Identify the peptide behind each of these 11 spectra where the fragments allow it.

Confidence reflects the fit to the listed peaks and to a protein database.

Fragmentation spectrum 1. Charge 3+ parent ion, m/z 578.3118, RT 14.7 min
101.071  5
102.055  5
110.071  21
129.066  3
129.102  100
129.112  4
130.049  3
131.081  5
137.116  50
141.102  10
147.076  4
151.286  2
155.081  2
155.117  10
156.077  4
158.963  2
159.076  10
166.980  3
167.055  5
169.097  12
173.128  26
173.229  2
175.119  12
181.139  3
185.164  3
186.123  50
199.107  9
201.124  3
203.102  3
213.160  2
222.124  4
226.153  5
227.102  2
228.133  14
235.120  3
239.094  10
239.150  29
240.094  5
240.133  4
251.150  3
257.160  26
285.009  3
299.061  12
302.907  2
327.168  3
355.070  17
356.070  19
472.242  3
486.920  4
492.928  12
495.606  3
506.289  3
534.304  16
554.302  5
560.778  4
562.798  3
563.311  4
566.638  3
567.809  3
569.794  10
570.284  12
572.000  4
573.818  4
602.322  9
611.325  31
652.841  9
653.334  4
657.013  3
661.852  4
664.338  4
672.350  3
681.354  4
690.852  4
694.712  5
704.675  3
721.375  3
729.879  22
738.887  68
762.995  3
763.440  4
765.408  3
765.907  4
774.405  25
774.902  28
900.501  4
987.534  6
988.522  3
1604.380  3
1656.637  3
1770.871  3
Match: GKAPGTPHSHTKPYVR
Confidence in the match: 0.99
Peaks accounted for: imm. H 110.071, imm. R 129.112, int(GT-CO) 131.081, int(PG) 155.081, int(GT) 159.076, b2-NH3 169.097, y1 175.119, b2 186.123, int(TP) 199.107, int(KP) 226.153, int(PH) 235.120, b3-H2O 239.150, b3-NH3 240.133, b3 257.160, int(APGT) 327.168, y13+++ 492.928, y4 534.304, y9++ 562.798, y10-H2O++ 602.322, y10++ 611.325, y11-H2O++ 652.841, y11-NH3++ 653.334, y11++ 661.852, y12-H2O++ 681.354, b14-H2O++ 721.375, y13-H2O++ 729.879, y13++ 738.887, y6 763.440, y14++ 774.405, y14++ 13C 774.902, y7 900.501, y8 987.534

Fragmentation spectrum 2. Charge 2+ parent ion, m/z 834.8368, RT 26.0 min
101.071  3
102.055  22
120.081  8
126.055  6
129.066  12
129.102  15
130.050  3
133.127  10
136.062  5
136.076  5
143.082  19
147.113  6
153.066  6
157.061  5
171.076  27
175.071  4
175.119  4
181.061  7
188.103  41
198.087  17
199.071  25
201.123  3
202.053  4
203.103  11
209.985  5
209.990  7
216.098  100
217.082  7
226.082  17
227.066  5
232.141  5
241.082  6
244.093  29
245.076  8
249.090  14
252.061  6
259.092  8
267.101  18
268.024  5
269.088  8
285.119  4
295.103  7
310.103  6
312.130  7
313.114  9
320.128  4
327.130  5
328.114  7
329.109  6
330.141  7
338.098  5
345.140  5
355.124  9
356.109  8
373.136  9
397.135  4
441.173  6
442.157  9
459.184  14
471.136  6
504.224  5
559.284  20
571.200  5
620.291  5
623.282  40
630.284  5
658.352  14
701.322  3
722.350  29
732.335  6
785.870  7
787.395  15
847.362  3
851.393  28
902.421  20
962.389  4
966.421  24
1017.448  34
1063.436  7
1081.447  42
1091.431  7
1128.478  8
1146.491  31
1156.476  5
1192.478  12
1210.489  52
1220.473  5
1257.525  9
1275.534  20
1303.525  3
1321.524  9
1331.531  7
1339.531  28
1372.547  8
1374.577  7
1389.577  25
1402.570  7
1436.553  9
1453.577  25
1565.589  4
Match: NTNEEDDEVREAM[Oxidation]T
Confidence in the match: 0.99
Peaks accounted for: y1-H2O 102.055, a2 188.103, b2-H2O 198.087, b2-NH3 199.071, y2-CH4SO 203.103, b2 216.098, int(ED-CO) 217.082, int(NE-H2O) 226.082, int(ED-H2O) 227.066, int(EE-H2O) 241.082, int(NE) 244.093, int(ED) 245.076, y2-H2O 249.090, int(EE) 259.092, y2 267.101, b3-H2O 312.130, b3-NH3 313.114, y3-H2O 320.128, int(TNE-H2O) 327.130, b3 330.141, int(TNE) 345.140, int(NEE-H2O) 355.124, int(NEE) 373.136, b4-H2O 441.173, b4-NH3 442.157, b4 459.184, int(REAM[Oxidation]) 504.224, y5-CH4SO 559.284, b5-NH3 571.200, y5 623.282, y6-CH4SO 658.352, y6 722.350, y7-CH4SO 787.395, y7 851.393, y8-CH4SO 902.421, y8 966.421, y9-CH4SO 1017.448, y9-H2O 1063.436, y9 1081.447, y10-CH4SO 1146.491, y10-H2O 1192.478, y10 1210.489, y11-CH4SO 1275.534, y11-H2O 1321.524, b11 1331.531, y11 1339.531, a12 1374.577, y12-CH4SO 1389.577, b12 1402.570, y12-NH3 1436.553, y12 1453.577

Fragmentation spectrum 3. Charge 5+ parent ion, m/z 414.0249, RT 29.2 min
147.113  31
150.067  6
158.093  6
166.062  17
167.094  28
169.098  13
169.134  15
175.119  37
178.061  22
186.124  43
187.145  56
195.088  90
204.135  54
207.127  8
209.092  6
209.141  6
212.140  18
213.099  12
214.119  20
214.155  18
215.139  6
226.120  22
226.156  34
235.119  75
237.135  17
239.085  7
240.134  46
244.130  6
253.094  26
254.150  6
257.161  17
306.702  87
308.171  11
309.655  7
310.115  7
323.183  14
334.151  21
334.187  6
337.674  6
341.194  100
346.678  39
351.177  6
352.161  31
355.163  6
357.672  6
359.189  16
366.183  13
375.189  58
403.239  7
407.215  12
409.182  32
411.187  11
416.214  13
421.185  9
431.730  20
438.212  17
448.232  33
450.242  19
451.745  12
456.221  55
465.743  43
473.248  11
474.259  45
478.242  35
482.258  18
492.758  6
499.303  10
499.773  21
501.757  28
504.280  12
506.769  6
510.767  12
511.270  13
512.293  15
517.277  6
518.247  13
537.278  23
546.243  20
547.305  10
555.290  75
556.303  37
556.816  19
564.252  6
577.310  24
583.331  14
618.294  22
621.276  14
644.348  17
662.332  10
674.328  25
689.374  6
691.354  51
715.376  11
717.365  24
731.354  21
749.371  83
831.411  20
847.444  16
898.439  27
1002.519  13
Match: VRDKPHVN[Deamidated]VGTIGHVDHGK
Confidence in the match: 0.95
Peaks accounted for: y1 147.113, y2-H2O 186.124, y2 204.135, int(IGH) 308.171, int(DHG) 310.115, y3-H2O 323.183, int(PHV) 334.187, y6-H2O++ 337.674, y3 341.194, y6++ 346.678, int(HVN[Deamidated]) 352.161, y7-H2O++ 366.183, y7++ 375.189, int(GHVD) 409.182, y8++ 431.730, y4-H2O 438.212, y4 456.221, b8-NH3++ 465.743, y9-H2O++ 473.248, b8++ 474.259, int(DKPH) 478.242, y9++ 482.258, b4 499.303, y10-H2O++ 501.757, y10++ 510.767, y10++ 13C 511.270, p++++ 517.277, y5-H2O 537.278, y5 555.290, p+++ 689.374, y7-H2O 731.354, y7 749.371, y10-H2O 1002.519

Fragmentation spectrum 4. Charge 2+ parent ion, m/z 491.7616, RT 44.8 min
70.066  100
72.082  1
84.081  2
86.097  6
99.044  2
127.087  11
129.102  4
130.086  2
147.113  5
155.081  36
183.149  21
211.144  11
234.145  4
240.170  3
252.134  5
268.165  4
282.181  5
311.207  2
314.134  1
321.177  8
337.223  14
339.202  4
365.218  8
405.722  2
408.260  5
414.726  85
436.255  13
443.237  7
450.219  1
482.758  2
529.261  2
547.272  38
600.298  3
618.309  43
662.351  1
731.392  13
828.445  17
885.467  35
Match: PGPIAPESSK
Confidence in the match: 0.90
Peaks accounted for: imm. P 70.066, imm. K-NH3 84.081, imm. L/I 86.097, a2 127.087, y1-H2O 129.102, y1-NH3 130.086, y1 147.113, b2 155.081, int(PI-CO) 183.149, int(PI) 211.144, y2 234.145, b3 252.134, int(GPI) 268.165, int(PIA) 282.181, int(PES) 314.134, y3 321.177, a4 337.223, int(GPIA) 339.202, b4 365.218, y8-H2O++ 405.722, a5 408.260, y8++ 414.726, b5 436.255, y9++ 443.237, y4 450.219, p-H2O++ 482.758, y5-H2O 529.261, y5 547.272, y6-H2O 600.298, y6 618.309, b7 662.351, y7 731.392, y8 828.445, y9 885.467

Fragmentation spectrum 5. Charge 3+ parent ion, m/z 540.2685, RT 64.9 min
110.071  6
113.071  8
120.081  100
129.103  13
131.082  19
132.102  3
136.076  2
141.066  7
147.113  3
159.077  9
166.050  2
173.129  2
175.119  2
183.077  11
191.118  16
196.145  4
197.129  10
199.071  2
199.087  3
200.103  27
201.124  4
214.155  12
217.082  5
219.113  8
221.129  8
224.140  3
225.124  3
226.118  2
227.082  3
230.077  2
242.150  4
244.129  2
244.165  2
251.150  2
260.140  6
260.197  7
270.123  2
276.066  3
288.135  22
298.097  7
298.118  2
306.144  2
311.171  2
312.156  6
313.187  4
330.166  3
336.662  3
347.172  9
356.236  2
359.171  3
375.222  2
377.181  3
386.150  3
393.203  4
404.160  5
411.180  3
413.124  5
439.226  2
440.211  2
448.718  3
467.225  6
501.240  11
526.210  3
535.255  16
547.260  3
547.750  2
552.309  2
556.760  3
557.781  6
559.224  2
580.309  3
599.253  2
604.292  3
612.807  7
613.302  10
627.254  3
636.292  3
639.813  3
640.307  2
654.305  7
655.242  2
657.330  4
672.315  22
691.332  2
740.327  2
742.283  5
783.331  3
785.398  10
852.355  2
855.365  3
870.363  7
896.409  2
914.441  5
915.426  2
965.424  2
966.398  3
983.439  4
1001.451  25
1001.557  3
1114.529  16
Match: GTFAQLSELHC[Carbamidomethyl]DKL
Confidence in the match: 0.99
Peaks accounted for: imm. H 110.071, imm. F 120.081, a2 131.082, y1 132.102, b2-H2O 141.066, b2 159.077, int(LS-CO) 173.129, int(FA-CO) 191.118, int(SE-H2O) 199.071, int(AQ) 200.103, int(LS) 201.124, int(QL-CO) 214.155, int(SE) 217.082, int(FA) 219.113, int(QL) 242.150, int(DK) 244.129, int(LH) 251.150, y2 260.197, int(C[Carbamidomethyl]D) 276.066, b3-H2O 288.135, int(HC[Carbamidomethyl]) 298.097, b3 306.144, int(LSE-H2O) 312.156, int(AQL) 313.187, int(LSE) 330.166, y5++ 336.662, int(FAQ) 347.172, b4-H2O 359.171, y3 375.222, b4 377.181, y6++ 393.203, int(C[Carbamidomethyl]DK) 404.160, int(LHC[Carbamidomethyl]) 411.180, int(HC[Carbamidomethyl]D) 413.124, y7-H2O++ 448.718, int(SELH) 467.225, y8++ 501.240, int(LHC[Carbamidomethyl]D) 526.210, y4 535.255, y9++ 557.781, y10-H2O++ 612.807, y10-NH3++ 613.302, y5-H2O 654.305, y11++ 657.330, y5 672.315, y6 785.398, y7 914.441

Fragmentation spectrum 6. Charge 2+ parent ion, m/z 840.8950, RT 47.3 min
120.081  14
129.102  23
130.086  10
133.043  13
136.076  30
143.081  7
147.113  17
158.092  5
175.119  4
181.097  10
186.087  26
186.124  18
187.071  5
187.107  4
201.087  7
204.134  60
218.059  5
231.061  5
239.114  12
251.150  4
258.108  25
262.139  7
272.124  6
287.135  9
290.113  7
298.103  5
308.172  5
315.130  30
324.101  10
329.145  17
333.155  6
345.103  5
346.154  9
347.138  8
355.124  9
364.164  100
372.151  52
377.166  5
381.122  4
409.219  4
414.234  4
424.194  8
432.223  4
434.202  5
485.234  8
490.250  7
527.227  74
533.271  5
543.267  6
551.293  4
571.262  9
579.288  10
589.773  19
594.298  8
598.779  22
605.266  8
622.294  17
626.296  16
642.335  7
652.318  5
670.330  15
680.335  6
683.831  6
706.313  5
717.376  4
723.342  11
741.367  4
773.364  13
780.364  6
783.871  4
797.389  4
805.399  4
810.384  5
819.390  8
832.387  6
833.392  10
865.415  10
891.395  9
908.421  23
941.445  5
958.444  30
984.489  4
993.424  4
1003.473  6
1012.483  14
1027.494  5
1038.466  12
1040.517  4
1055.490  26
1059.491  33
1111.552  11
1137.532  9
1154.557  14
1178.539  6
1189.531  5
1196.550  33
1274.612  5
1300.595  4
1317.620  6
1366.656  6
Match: [Carbamyl]-AAEGIHTGQFVYC[Carbamidomethyl]GK
Confidence in the match: 0.99
Peaks accounted for: imm. F 120.081, y1-H2O 129.102, y1-NH3 130.086, imm. C(cam) 133.043, imm. Y 136.076, y1 147.113, a2 158.092, b2 186.087, y2-H2O 186.124, int(EG) 187.071, y2-NH3 187.107, int(AE) 201.087, y2 204.134, int(C[Carbamidomethyl]G) 218.059, int(HT) 239.114, int(IH) 251.150, int(AEG) 258.108, a3 287.135, int(GIH) 308.172, b3 315.130, int(YC[Carbamidomethyl]) 324.101, int(GQF) 333.155, y3-H2O 346.154, y3-NH3 347.138, y3 364.164, b4 372.151, int(YC[Carbamidomethyl]G) 381.122, int(GIHT) 409.219, int(HTGQ) 424.194, int(GQFV) 432.223, int(TGQF) 434.202, b5 485.234, y4 527.227, y10-H2O++ 589.773, a6 594.298, y10++ 598.779, b6 622.294, y5 626.296, y12++ 683.831, b7 723.342, y6 773.364, b8 780.364, y14++ 783.871, p-NH3++ 832.387, b9-NH3 891.395, b9 908.421, y8 958.444, a10 1027.494, b10-NH3 1038.466, b10 1055.490, y9 1059.491, b11-NH3 1137.532, b11 1154.557, y10-H2O 1178.539, y10 1196.550, b12-NH3 1300.595, b12 1317.620, y12 1366.656

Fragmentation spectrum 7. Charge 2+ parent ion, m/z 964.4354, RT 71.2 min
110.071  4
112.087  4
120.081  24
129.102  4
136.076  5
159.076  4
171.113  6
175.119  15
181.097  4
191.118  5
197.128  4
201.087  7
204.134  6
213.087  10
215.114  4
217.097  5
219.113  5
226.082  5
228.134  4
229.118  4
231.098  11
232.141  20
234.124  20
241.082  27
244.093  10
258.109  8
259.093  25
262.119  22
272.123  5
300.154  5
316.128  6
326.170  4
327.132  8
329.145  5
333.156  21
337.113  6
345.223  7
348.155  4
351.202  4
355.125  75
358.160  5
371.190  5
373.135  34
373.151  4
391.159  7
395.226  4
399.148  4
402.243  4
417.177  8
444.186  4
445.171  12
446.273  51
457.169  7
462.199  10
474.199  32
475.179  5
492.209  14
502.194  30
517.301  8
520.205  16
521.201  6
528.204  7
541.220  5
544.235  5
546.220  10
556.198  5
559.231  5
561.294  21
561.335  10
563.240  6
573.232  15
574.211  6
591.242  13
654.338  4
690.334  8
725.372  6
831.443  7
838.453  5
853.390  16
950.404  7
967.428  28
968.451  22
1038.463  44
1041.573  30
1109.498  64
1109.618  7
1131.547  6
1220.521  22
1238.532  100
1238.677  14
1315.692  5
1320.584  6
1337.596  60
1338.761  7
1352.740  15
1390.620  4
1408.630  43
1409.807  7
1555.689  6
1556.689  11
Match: EENFAVEAANYQ[Deamidated]DTIGR
Confidence in the match: 0.99
Peaks accounted for: imm. R-NH3 112.087, imm. F 120.081, imm. Y 136.076, int(AV) 171.113, y1 175.119, int(FA-CO) 191.118, int(EA) 201.087, y2-NH3 215.114, int(FA) 219.113, int(EN-H2O) 226.082, int(VE) 229.118, a2 231.098, y2 232.141, int(NF-CO) 234.124, b2-H2O 241.082, int(EN) 244.093, b2 259.093, int(NF) 262.119, int(EAA) 272.123, int(AVE) 300.154, int(NFA) 333.156, y3 345.223, b3-H2O 355.125, int(AVEA) 371.190, b3 373.135, int(ENF-H2O) 373.151, int(ENF) 391.159, y4 446.273, int(ENFA) 462.199, a4 492.209, b4-H2O 502.194, b4 520.205, y5 561.294, b5-H2O 573.232, b5-NH3 574.211, b5 591.242, y6 690.334, b11-H2O 1220.521, b11 1238.532

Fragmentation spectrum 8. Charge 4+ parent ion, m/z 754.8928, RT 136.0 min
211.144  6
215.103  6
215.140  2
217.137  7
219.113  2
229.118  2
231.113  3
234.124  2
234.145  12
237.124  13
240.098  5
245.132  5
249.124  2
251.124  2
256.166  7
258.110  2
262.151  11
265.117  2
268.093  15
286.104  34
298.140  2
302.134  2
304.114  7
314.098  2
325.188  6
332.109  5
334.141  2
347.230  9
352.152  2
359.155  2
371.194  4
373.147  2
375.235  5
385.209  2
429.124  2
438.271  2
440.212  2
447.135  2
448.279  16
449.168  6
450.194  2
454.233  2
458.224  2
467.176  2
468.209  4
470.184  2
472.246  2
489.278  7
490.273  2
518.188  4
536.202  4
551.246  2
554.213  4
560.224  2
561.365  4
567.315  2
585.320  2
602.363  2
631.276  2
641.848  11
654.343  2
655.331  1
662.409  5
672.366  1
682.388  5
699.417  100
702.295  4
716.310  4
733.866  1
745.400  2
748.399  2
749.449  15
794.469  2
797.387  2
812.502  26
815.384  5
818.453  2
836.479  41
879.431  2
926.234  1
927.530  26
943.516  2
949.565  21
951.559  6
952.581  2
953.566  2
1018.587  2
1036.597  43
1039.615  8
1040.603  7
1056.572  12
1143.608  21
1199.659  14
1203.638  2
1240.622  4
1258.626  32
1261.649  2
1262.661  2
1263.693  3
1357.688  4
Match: DELIPEYLNFIRGVVDSEDLPLNISR
Confidence in the match: 0.90
Peaks accounted for: int(GVV) 256.166, y2 262.151, int(VDS) 302.134, int(DSE-H2O) 314.098, int(PLN) 325.188, int(DSE) 332.109, int(GVVD) 371.194, y3 375.235, int(LPLN) 438.271, int(DSED) 447.135, y4-NH3 472.246, y4 489.278, y5 602.363, y6-NH3 682.388, y6 699.417, y14-H2O++ 748.399, y7 812.502, y8 927.530, y9 1056.572, y10 1143.608, y11-H2O 1240.622, y11 1258.626, y12 1357.688

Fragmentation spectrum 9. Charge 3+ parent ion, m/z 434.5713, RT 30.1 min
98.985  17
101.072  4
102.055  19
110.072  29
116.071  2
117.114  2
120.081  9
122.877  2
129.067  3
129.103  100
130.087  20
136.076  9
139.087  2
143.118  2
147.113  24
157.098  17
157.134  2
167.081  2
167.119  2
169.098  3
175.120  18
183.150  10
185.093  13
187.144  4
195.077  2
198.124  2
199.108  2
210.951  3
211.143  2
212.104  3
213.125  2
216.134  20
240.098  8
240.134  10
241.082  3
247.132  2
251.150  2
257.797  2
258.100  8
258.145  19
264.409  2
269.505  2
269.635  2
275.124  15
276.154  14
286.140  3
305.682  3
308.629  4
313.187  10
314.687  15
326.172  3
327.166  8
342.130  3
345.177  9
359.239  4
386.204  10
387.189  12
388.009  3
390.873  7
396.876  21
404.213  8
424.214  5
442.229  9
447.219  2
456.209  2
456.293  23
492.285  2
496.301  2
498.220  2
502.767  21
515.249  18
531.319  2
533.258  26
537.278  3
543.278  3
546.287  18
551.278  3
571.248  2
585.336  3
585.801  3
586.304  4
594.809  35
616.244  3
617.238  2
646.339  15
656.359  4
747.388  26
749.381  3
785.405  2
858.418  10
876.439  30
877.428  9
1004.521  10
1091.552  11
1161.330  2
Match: LPSKETIEQEK
Confidence in the match: 0.99
Peaks accounted for: imm. Q 101.072, imm. E 102.055, y1-H2O 129.103, y1-NH3 130.087, y1 147.113, int(PS-CO) 157.098, int(PS-H2O) 167.081, a2 183.150, int(PS) 185.093, int(SK-H2O) 198.124, b2 211.143, int(SK) 216.134, y2-H2O 258.145, y2 276.154, int(PSK) 313.187, int(SKE-H2O) 327.166, int(SKE) 345.177, y3-H2O 386.204, y3-NH3 387.189, y10+++ 396.876, y3 404.213, int(PSKE) 442.229, y8++ 502.767, y4-H2O 515.249, y4 533.258, y9-H2O++ 537.278, int(PSKET) 543.278, y9++ 546.287, y10-H2O++ 585.801, y10-NH3++ 586.304, y10++ 594.809, y5 646.339, b6 656.359, y6 747.388, y7-H2O 858.418, y7 876.439, y8 1004.521, y9 1091.552

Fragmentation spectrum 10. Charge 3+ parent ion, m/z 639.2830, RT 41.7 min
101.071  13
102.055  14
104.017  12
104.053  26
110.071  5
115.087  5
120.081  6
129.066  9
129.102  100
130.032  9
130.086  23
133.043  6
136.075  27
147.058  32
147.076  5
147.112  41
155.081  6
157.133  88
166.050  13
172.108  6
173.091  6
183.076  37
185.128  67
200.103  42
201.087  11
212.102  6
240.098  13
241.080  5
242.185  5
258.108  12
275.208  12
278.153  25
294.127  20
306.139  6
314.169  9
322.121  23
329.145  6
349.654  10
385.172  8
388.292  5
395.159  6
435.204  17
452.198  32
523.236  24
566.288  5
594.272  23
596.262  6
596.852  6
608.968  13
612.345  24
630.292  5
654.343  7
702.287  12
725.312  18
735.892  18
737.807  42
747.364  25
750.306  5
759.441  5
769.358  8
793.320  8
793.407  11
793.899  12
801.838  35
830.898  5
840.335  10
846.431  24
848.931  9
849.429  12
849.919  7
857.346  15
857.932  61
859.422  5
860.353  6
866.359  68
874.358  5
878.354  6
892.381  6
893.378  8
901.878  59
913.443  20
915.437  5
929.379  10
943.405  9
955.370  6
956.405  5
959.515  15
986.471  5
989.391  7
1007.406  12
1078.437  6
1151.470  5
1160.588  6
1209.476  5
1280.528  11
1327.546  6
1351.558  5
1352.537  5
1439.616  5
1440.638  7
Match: LAEQAERYDDMASAM[Oxidation]KA
Confidence in the match: 0.60
Next best: LAEQAERYDDM[Oxidation]ASAMKA - 0.30
Too few site-determining ions to place the modification firmly.
Peaks accounted for (best match): imm. E 102.055, imm. M 104.053, imm. Y 136.075, a2 157.133, b2 185.128, b3 314.169, b10++ 596.262, y12++ 702.287, y7 725.312, y13++ 737.807, y14-NH3++ 793.320, y14++ 801.838, y8 840.335, y15-H2O++ 857.346, y15++ 866.359, y16-NH3++ 893.378, y16++ 901.878, y9 955.370

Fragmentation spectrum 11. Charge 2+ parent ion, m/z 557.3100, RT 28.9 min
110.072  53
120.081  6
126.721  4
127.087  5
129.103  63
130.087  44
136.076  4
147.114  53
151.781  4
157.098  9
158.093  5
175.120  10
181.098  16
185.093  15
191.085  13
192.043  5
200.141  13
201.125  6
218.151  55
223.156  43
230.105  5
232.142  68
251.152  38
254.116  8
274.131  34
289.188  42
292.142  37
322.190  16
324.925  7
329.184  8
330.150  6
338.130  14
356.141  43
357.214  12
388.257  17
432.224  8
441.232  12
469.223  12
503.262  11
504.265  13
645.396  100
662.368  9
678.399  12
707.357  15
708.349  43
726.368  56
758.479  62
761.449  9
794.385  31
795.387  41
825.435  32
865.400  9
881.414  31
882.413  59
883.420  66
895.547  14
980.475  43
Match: M[Oxidation]AHISGLVAAK
Confidence in the match: 0.99
Peaks accounted for: imm. H 110.072, y1-H2O 129.103, y1-NH3 130.087, y1 147.114, a2 191.085, y2-H2O 200.141, y2-NH3 201.125, y2 218.151, int(HI-CO) 223.156, int(HI) 251.152, y3 289.188, b3-CH4SO 292.142, int(AHI) 322.190, b3-H2O 338.130, b3 356.141, int(SGLV) 357.214, y4 388.257, a4 441.232, b4 469.223, y7 645.396, b7-CH4SO 662.368, b7-H2O 708.349, b7 726.368, y8 758.479, b8 825.435, y9 895.547

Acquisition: Species sampled: Homo sapiens. Precursors were fragmented using HCD.